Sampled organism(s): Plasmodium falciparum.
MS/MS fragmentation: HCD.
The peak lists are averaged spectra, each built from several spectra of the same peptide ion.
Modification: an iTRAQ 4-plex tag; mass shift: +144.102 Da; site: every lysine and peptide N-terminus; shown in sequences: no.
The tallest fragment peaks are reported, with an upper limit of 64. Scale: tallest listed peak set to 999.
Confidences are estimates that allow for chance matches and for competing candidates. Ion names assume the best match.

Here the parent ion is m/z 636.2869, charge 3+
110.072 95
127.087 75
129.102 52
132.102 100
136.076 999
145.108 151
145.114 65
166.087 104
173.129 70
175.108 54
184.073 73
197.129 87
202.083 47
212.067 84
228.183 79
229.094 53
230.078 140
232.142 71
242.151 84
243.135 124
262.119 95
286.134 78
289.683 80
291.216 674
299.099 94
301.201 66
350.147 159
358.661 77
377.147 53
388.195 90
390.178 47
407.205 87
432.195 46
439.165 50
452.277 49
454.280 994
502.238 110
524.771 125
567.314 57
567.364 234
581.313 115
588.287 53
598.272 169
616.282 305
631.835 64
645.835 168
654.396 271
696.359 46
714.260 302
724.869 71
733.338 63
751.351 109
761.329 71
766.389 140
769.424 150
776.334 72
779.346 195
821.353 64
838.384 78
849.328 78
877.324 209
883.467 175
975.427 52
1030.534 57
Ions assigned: 136.076 is Y immonium, 454.280 is y2, 291.216 is y1, 616.282 is b5-H3PO4, 714.260 is b5, 654.396 is y4, 567.364 is y3, 877.324 is b6, 779.346 is b6-H3PO4, 883.467 is y6, 145.108 is intact tag, 769.424 is y5, 230.078 is internal ND, 502.238 is b4-H3PO4, 262.119 is internal FN, 388.195 is b3-H3PO4, 849.328 is a6, 232.142 is b1, 1030.534 is y7, 229.094 is internal NN, 377.147 is internal FND, 202.083 is internal ND-CO
Potential peptides: {"SSS[Phospho]NNYFNDSLYK": 0.50, "SS[Phospho]SNNYFNDSLYK": 0.45}
Same sequence; the site is what is uncertain.